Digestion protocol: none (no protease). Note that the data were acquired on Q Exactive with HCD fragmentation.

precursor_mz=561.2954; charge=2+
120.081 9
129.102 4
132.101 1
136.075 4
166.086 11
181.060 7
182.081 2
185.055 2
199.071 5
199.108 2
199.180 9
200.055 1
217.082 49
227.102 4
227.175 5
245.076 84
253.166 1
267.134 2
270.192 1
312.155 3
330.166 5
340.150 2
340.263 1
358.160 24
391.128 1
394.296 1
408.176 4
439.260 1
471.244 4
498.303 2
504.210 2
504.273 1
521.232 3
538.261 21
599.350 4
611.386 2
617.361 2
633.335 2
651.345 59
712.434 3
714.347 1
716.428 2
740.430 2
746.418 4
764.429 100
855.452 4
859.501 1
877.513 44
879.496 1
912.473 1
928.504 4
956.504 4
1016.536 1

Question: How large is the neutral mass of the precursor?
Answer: Applying (m/z − 1.00728) × 2 yields 1120.576 Da.

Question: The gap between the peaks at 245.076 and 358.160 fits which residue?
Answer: They sit 113.084 apart, and that matches leucine or isoleucine (L/I) (residue mass 113.084).

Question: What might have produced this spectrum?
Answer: DEILIRDTF [0.99]

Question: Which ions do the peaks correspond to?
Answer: y(6) (764.429), b(2) (245.076), y(5) (651.345), a(2) (217.082), y(7) (877.513), b(3) (358.160), y(4) (538.261), y(1) (166.086), imm F (120.081), internal IL-CO (199.180), internal IL (227.175), a(3) (330.166), b(4) (471.244), b(7) (855.452), b(8) (956.504), y(6)-H2O (746.418), a(8) (928.504), a(6) (712.434), y(4)-NH3 (521.232), y(5)-H2O (633.335), internal LIRD (498.303), b(6) (740.430), y(2) (267.134), b(3)-H2O (340.150), y(7)^2+ (439.260), y(7)-H2O (859.501), internal IR (270.192)
Likely interfering peptide: M[+15.9949]ENLPLPEY [z=2] - y(1) (182.081), b(3) (391.128), y(3) (408.176), b(4) (504.210), b(6) (714.347)